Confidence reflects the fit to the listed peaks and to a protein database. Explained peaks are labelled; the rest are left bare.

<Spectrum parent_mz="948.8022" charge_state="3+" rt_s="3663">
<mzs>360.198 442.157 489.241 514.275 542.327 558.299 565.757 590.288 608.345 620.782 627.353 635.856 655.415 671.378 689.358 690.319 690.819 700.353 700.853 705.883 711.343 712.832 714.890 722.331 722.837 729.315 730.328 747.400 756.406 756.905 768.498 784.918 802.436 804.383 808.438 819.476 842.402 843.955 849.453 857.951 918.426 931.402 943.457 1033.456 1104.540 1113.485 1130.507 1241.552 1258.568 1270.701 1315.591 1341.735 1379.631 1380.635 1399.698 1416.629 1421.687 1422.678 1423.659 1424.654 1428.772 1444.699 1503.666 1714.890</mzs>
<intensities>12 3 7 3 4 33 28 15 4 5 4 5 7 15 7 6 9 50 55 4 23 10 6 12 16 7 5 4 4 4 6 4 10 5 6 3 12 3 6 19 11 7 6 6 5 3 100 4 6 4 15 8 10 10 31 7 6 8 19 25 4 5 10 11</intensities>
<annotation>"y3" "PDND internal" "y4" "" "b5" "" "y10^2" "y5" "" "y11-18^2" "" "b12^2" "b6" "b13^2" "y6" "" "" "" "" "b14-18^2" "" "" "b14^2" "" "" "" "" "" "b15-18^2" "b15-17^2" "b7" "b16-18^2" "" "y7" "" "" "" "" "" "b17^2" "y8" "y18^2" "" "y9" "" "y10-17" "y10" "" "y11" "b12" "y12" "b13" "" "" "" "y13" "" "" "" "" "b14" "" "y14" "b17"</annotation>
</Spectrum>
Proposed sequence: KKEGVILTNESAASTGQPDNDVTEGQR
Probability: 99%
Molecular formula: C116H194N36O47; Mass error: -1.7 ppm; Bond coverage: 17 of 26; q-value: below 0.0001; Protein: RNA cytosine C(5)-methyltransferase NSUN2 (NSUN2, Q08J23); Protein's organism: Homo sapiens; Neutral mass: 2843.385 Da

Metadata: Species in the dataset: Homo sapiens and Mus musculus. The protease used was trypsin. Instrument for these spectra: Q Exactive.